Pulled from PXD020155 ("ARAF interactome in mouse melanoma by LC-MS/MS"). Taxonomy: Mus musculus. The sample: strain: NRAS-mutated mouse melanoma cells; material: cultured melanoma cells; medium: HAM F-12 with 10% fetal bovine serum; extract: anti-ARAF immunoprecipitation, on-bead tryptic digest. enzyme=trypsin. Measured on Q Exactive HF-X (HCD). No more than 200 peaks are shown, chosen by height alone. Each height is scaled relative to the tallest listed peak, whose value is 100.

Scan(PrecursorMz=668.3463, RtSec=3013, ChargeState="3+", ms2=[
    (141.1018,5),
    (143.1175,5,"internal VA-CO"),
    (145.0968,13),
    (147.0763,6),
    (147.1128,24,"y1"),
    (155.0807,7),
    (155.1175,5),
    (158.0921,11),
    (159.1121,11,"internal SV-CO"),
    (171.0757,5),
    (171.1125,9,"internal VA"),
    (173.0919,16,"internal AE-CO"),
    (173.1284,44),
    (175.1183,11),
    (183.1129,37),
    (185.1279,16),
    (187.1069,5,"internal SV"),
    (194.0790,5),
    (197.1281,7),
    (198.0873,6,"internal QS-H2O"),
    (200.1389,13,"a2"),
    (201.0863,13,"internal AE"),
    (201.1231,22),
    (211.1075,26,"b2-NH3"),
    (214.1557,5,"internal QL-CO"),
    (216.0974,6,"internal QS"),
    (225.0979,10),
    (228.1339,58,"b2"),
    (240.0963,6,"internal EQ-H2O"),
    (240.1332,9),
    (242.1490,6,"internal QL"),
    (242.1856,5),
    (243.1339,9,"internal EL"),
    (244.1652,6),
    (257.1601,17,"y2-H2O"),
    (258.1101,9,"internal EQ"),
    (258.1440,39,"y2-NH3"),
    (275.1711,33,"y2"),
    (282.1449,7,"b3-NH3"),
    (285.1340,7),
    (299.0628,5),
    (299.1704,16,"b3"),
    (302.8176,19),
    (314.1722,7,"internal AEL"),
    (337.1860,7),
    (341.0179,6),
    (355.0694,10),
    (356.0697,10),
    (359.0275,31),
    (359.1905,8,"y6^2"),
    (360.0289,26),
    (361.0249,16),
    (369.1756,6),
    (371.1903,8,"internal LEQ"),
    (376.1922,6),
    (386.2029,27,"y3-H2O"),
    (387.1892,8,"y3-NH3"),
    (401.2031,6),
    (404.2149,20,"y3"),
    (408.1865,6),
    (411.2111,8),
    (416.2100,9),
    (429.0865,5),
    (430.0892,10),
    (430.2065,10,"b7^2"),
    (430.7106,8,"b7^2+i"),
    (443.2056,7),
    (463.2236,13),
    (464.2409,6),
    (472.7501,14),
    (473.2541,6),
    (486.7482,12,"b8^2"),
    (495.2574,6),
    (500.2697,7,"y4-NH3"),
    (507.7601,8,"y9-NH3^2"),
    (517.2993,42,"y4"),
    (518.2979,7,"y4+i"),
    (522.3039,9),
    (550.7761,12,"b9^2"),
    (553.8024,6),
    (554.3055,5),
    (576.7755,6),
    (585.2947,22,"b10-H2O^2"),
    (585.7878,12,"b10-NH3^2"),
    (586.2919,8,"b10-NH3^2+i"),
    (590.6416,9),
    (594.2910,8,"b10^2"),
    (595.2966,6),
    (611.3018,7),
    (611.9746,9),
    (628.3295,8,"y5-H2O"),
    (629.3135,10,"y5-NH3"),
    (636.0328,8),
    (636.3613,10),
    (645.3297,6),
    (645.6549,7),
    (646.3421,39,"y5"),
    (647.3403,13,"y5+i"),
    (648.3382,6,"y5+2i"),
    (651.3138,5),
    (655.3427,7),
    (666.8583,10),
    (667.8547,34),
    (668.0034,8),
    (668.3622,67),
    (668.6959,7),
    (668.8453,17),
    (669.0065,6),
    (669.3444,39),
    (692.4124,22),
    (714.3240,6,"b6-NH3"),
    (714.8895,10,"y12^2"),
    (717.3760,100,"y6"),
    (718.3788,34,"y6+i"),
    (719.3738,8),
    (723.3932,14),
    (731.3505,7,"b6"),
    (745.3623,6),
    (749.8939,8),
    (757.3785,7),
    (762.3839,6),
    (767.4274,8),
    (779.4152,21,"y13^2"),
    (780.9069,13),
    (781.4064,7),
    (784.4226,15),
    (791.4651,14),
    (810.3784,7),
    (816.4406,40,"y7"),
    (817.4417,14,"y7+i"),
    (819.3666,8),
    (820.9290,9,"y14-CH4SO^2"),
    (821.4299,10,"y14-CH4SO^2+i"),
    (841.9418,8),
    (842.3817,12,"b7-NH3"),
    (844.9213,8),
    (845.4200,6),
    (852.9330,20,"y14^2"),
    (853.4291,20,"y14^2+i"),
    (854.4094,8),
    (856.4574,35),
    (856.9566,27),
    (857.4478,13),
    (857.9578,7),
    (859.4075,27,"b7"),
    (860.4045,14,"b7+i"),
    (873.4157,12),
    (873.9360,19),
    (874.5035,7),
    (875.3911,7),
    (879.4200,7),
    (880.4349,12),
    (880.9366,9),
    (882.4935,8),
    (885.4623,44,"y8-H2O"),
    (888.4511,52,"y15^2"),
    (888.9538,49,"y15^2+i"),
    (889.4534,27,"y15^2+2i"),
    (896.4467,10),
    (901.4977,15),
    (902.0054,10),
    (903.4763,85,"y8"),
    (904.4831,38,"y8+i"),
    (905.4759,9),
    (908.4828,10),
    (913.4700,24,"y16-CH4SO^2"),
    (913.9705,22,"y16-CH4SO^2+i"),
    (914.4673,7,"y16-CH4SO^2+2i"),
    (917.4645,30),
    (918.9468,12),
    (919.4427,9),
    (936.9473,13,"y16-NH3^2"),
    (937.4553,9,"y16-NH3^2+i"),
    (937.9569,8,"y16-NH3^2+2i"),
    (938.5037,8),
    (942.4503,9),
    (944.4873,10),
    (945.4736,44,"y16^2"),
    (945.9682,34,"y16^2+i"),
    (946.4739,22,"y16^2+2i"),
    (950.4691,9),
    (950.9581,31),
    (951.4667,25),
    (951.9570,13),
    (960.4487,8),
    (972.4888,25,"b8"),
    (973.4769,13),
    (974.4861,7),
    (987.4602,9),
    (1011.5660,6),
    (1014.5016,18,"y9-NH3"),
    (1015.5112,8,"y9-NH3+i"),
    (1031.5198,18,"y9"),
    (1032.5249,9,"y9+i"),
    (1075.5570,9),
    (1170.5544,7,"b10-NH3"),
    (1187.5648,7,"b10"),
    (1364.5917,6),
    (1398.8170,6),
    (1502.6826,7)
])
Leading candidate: LNAM[Oxidation]ERQLQSVAELEQK 99%
Modifications: oxidation on M4
Molecular formula: C83H143N25O30S
Calculated mass: 2002.0153 Da
Precursor mass error: +0.9 ppm
Cleavages seen: 16 of 16
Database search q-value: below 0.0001
Neutral mass: 2002.017 Da